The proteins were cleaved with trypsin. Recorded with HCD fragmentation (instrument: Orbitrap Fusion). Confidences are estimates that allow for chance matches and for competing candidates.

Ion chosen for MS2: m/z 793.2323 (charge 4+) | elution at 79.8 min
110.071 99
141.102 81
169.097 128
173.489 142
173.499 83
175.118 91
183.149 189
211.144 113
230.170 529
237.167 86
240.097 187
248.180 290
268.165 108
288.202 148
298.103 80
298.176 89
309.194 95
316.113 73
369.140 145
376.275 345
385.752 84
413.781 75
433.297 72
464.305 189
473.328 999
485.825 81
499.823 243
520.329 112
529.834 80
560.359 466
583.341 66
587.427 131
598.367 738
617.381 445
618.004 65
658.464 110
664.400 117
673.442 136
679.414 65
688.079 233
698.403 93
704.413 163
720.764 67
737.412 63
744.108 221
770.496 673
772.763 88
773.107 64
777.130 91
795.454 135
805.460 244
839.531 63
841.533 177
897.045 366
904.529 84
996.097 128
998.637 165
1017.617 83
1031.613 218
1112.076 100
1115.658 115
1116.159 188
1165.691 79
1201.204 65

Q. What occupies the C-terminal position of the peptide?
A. It is lysine (K).

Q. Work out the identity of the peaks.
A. y1 at 376.275, y2 at 473.328, y2²⁺ at 237.167, y3 at 560.359, y4 at 673.442, y5 at 770.496, y5²⁺ at 385.752, y6 at 841.533, b1 at 587.427, b2 at 658.464, b4²⁺ at 413.781, b5²⁺ at 464.305, b6 at 998.637, b6²⁺ at 499.823, b10²⁺ at 839.531, b11²⁺ at 897.045, b11³⁺ at 598.367, b13²⁺ at 996.097, b13³⁺ at 664.400, b14²⁺ at 1031.613, b14³⁺ at 688.079, b16²⁺ at 1115.658, b16³⁺ at 744.108, b17³⁺ at 777.130, int. AP-CO at 141.102, int. AP at 169.097, int. PL-CO at 183.149, int. PL at 211.144, int. PAV at 268.165, int. PLS at 298.176, int. PK(+229.16)QD at 698.403, int. PPK(+229.16)QD at 795.454, intact tag at 230.170, b16²⁺ M+1 at 1116.159

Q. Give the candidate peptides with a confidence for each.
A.
1) (+229.16)-K(+229.16)APATAPPK(+229.16)QDPTAPAVAPLSPK(+229.16) 0.99

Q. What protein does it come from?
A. Nascent polypeptide associated complex subunit alpha (A0A8D2C507), residues 1075 to 1097 (other genes whose proteins hold it: 3).